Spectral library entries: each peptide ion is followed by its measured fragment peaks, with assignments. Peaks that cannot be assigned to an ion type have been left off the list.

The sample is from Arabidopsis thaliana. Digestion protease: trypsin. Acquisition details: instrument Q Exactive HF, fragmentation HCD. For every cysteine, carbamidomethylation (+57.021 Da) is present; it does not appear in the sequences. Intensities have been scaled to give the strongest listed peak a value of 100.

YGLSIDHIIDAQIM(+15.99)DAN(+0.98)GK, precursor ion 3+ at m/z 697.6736
101.072 | 7 [Q immonium]
110.072 | 16 [H immonium]
129.102 | 16 [y1-H2O]
136.076 | 100 [Y immonium]
147.113 | 12 [y1]
187.072 | 6 [internal-DA]
193.097 | 9 [a2]
201.124 | 8 [internal-LS]
204.134 | 25 [y2]
221.092 | 31 [b2]
319.161 | 20 [y3]
383.177 | 8 [y7 2+]
390.198 | 17 [y4]
453.209 | 9 [internal-SIDH]
588.266 | 7 [y11-NH3 2+]
652.262 | 21 [y6]
701.345 | 4 [y7-CH4SO]
765.347 | 18 [y7]
879.424 | 10 [y16 2+]
899.459 | 10 [b8]
964.482 | 20 [y18 2+]
1079.461 | 7 [y10]
1192.554 | 4 [y11]
Conf.: 99%